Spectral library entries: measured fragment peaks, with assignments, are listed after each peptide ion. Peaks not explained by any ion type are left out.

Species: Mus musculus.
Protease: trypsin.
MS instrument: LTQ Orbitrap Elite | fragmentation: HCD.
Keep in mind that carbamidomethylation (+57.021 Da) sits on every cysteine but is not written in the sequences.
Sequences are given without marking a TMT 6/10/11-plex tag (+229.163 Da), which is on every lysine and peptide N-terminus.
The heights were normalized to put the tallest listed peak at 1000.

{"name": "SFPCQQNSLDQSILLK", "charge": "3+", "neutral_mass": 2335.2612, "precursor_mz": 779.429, "msms": {"101.071": [68, "immonium Q"],"120.081": [43, "immonium F"],"230.170": [565, "tag ion"],"317.203": [360, "b1"],"376.275": [942, "y1"],"436.278": [182, "a2"],"464.271": [1000, "b2"],"489.359": [749, "y2"],"602.444": [626, "y3"],"693.357": [224, "a4"],"715.530": [191, "y4"],"721.351": [370, "b4"],"802.562": [111, "y5"],"849.412": [298, "b5"],"913.600": [110, "y6-17"],"960.444": [95, "b6-17"],"977.470": [301, "b6"],"1178.551": [100, "b8"]}}
Reliability: secure